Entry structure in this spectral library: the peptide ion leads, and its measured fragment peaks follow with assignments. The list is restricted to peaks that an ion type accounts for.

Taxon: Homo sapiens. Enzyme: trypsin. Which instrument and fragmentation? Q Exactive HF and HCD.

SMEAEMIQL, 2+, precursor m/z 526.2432
	84.045   0.15 immonium E-H2O
	86.097   1.00 immonium L/I
	101.071   0.24 immonium Q
	102.055   0.04 immonium E
	104.053   0.10 immonium M
	132.102   0.32 y1+
	191.084   0.21 a2+
	201.086   0.05 int(EA)
	219.079   0.10 b2+
	242.149   0.29 y2-H2O+
	243.133   0.23 y2-NH3+
	260.160   0.12 y2+
	261.089   0.05 int(ME)
	330.127   0.05 int(EAE)
	332.127   0.09 int(MEA)
	348.121   0.06 b3+
	419.158   0.06 b4+
	461.170   0.05 int(MEAE)
	530.192   0.10 b5-H2O+
	548.202   0.12 b5+
	679.240   0.12 b6+
Conf.: very high